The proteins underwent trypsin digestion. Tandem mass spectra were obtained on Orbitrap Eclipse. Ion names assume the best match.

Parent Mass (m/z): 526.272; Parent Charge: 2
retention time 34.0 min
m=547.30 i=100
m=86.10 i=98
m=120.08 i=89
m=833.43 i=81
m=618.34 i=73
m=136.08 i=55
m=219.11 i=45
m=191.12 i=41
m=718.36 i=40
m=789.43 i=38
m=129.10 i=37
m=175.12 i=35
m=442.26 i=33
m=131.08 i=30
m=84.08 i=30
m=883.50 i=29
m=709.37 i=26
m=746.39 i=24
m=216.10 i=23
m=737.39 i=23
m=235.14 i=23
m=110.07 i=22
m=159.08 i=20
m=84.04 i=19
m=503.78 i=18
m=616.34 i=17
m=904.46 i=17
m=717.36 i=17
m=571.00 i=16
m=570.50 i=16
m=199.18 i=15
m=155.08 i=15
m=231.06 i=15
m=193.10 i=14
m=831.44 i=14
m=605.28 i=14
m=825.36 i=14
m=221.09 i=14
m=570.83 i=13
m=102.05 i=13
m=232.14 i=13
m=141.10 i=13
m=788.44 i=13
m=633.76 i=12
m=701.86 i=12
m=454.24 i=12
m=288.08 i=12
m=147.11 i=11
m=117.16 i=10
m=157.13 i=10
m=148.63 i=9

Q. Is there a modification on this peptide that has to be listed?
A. No, none to report.

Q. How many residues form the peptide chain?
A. Residues: 9.

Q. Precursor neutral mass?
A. M = (m/z − 1.00728) × 2 = 1050.529 Da.

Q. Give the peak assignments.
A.
175.12 y1 +R
547.30 y4 +PQF
618.34 y5 +A
746.39 y6 +Q
833.43 y7 +S
904.46 y8 +A
219.11 b2 +FA
191.12 a2
84.04 immonium Q-NH3
120.08 immonium F

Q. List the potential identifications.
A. FASQAPQFR
How sure: almost certain

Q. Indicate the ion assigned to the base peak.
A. That's y4 at m/z 547.30, in other words the last 4 residues (PQFR), charge 1+.